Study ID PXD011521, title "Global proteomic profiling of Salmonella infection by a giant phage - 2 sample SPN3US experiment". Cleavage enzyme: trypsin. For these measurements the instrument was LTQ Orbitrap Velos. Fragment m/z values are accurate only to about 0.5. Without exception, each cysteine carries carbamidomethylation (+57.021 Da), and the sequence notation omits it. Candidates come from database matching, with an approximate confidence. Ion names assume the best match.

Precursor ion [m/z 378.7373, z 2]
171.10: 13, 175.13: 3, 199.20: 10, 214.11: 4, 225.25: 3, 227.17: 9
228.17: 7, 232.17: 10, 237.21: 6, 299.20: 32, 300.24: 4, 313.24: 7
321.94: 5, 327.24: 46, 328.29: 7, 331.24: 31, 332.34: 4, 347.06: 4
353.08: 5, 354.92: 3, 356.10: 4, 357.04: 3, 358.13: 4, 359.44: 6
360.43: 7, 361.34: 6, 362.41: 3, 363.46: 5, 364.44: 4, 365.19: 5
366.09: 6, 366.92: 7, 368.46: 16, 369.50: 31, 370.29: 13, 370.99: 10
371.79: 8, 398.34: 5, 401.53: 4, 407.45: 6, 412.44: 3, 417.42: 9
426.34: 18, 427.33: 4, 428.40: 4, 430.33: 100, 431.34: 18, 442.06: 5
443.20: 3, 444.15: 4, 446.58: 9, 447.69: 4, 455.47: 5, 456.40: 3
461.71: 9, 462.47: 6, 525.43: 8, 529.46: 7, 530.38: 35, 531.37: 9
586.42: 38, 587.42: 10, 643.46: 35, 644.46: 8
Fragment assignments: b2 171.10 | y1 175.13 | y2 232.17 | y3-18 313.24 | b4 327.24 | y3 331.24 | precursor-18(2+) 369.50 | b5 426.34 | b5 13C 427.33 | y4 430.33 | y4 13C 431.34 | b6 525.43 | y5 529.46 | y6 586.42 | y6 13C 587.42 | y7 643.46 | y7 13C 644.46
Top hit: IGGVVVGR
Posterior probability: 99%
Chemical formula: C33H61N11O9 | Calculated monoisotopic mass: 755.4654 Da | Error: -7.0 ppm | Explained intensity: 54% | Cleavages seen: 7 of 7 | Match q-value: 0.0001 | Stretches of unproven order: none